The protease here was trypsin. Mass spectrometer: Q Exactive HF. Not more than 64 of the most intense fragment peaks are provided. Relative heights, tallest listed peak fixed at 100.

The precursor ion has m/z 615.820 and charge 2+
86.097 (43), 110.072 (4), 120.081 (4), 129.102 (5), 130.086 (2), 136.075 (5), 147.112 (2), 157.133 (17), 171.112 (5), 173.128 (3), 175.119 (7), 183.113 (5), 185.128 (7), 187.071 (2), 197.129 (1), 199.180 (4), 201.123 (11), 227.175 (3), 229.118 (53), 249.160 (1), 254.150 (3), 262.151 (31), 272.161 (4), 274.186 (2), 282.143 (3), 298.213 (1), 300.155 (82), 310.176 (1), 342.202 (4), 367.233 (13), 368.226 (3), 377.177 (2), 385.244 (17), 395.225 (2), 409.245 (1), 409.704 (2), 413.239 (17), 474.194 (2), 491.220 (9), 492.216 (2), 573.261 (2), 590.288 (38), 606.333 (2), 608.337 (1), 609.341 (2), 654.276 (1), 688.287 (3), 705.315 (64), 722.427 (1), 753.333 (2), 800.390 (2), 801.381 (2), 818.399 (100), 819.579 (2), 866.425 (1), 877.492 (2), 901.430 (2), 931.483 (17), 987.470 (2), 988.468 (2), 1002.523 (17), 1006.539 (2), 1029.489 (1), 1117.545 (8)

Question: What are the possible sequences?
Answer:
* LDAIIDVNDSR (0.99)

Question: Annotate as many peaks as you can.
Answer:
ion	m/z
Imm-L/I	86.10
int AI-CO	157.13
y1	175.12
int AI	185.13
int DA	187.07
int II-CO	199.18
a2	201.12
int II	227.18
b2	229.12
y2	262.15
a3	272.16
b3-H2O	282.14
int AII	298.21
b3	300.16
int IID	342.20
y3	377.18
a4	385.24
b4-H2O	395.23
y7^2+	409.70
b4	413.24
y4-NH3	474.19
y4	491.22
y5-NH3	573.26
y5	590.29
y6-NH3	688.29
y6	705.32
y7-H2O	800.39
y7	818.40
y8	931.48
y9	1002.52
y10	1117.55

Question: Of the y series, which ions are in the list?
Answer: y1, y2, y3, y4, y5, y6, y7, y8, y9 and y10.